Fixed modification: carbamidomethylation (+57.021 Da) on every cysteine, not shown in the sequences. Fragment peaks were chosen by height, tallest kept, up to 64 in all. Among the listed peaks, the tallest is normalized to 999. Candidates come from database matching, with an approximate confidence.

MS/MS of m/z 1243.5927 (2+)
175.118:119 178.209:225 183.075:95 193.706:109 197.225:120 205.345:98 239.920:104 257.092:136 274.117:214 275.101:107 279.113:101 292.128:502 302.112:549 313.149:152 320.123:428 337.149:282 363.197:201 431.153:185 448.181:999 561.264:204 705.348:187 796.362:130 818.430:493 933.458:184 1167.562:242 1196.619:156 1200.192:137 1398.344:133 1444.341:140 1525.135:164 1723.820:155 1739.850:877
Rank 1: (ac)-NYQLWPTNFIAYDILNDTSR (strong, 85%)
Chemical formula: C114H164N28O35
Error: -8.3 ppm
Backbone bonds with an ion: 10 of 19
Residues whose order the peaks leave open: N1-Y2, P6-I10, A11-Y12, L15-D17, T18-S19
Ions assigned:
y1+ 175.118
a2+ 292.128
b2-H2O+ 302.112
PTN internal 313.149
b2+ 320.123
y3+ 363.197
b3-NH3+ 431.153
b3+ 448.181
b4+ 561.264
y6+ 705.348
y7+ 818.430
y8+ 933.458
y10+ 1167.562
y15+ 1739.850

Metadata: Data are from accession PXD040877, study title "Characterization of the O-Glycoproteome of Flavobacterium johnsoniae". The sample derives from Flavobacterium johnsoniae UW101. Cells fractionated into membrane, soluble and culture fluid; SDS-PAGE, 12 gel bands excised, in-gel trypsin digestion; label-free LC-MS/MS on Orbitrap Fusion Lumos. The sample: strain: UW101; material: soluble fraction; extract: SDS-PAGE gel bands, trypsin digest. Digestion was done with trypsin. Instrument used: Orbitrap Fusion Lumos.